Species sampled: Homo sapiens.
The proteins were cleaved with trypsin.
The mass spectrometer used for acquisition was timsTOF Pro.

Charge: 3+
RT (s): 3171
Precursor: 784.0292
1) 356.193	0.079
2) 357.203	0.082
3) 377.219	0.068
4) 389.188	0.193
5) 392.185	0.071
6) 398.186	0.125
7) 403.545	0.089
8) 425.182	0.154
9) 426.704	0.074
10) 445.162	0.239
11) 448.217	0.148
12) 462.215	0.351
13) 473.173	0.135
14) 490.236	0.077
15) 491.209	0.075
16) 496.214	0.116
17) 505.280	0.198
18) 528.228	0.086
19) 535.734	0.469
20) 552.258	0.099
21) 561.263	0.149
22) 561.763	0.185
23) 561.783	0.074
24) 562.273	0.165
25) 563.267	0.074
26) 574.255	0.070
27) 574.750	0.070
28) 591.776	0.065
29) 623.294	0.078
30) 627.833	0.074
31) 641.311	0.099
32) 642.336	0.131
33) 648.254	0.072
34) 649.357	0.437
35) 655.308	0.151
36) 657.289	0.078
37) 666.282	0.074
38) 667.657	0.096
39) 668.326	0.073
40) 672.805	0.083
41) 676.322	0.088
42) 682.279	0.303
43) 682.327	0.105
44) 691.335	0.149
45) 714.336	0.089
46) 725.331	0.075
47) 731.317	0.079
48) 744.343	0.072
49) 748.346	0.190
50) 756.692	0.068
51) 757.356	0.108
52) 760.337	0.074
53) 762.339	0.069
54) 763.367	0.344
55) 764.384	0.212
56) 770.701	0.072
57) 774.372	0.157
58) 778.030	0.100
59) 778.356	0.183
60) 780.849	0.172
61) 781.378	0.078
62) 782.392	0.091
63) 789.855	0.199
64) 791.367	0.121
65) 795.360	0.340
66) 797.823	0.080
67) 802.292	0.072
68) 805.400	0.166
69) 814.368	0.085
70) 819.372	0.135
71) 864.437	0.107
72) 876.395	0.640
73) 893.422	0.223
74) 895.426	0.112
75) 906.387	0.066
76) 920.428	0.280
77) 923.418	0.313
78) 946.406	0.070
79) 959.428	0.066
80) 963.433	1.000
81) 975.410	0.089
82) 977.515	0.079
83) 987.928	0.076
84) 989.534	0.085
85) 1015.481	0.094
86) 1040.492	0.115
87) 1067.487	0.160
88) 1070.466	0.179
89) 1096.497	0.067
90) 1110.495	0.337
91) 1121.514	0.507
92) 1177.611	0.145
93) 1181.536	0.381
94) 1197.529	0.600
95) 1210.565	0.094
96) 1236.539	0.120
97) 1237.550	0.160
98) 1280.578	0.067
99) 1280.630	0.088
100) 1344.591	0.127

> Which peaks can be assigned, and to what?
377.219 y3 +MVK, 505.280 y4 +Q, 642.336 y5 +H, 805.400 y6 +Y, 920.428 y7 +D, 1067.487 y8 +F, 1181.536 y9 +N, 714.336 y11^2+ +M(+15.99)V, 778.356 y12^2+ +Q, 963.433 y16^2+, 1096.497 y18^2+ +EH, 425.182 b4, 496.214 b5 +A, 682.279 b7 +AD, 795.360 b8 +I, 398.186 b8^2+, 923.418 b9 +Q, 462.215 b9^2+, 1070.466 b10 +M(+15.99), 535.734 b10^2+, 682.327 y11-CH4SO^2+, 906.387 b9-NH3, 895.426 a9, 778.030 p-H2O^3+, 389.188 int(IQM(+15.99))

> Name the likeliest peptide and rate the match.
ASEHAADIQM(+15.99)VNFDYHQMVK
Confidence in the match: 0.99
Further peaks fit a co-eluting peptide: AEEDPMEDPYELK/2 at m/z 783.34, with 649.357 y5, 764.384 y6, 802.292 b7, 893.422 y7, 1121.514 y9, 1236.539 y10